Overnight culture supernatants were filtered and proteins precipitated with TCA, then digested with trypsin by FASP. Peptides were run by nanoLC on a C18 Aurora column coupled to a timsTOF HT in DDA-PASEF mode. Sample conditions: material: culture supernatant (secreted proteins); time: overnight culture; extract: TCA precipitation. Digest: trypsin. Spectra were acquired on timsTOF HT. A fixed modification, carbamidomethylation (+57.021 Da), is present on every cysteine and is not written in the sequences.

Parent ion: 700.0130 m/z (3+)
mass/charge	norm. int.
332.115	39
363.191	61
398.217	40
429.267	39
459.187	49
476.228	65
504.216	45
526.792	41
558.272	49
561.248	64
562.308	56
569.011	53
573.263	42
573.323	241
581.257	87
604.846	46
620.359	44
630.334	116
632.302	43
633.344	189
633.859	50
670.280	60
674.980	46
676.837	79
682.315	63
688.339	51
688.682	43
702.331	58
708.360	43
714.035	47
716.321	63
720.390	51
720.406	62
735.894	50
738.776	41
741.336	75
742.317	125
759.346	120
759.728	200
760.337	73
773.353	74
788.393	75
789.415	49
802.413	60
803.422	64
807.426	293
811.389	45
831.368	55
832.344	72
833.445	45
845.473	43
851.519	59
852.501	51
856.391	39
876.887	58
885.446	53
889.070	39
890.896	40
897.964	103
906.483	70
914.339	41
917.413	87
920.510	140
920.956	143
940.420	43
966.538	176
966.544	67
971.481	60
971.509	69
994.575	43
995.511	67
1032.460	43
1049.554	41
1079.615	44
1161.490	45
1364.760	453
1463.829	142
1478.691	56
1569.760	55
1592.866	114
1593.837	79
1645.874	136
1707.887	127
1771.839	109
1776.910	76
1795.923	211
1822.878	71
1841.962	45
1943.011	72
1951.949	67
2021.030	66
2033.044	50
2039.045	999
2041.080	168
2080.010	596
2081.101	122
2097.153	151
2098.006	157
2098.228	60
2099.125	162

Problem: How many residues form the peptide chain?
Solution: Its length is 17 residues.

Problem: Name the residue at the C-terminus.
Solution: K, lysine.

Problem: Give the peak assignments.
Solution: 363.191 = y3+ +SEK, 573.323 = y5+ +PI, 720.390 = y6+ +F, 807.426 = y7+ +S, 920.510 = y8+ +L, 1049.554 = y9+ +E, 1478.691 = y12+ +EWN, 885.446 = y14++ +YK, 920.956 = y15++ +A, 1822.878 = b15+, 789.415 = y7-H2O+, 1951.949 = y16-H2O+, 917.413 = b7-H2O+, 1032.460 = b8-NH3+, 1161.490 = b9-NH3+, 581.257 = b9-NH3++, 2098.006 = prec+

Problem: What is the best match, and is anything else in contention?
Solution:
  QEAYKEWNELSFPISEK | 0.99

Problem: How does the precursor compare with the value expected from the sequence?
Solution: Taking 700.0091 as the calculated m/z, the error equals +5.6 ppm.

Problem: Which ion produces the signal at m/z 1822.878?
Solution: The peak at m/z 1822.878 is b15+: the first 15 residues (QEAYKEWNELSFPIS), charge 1+.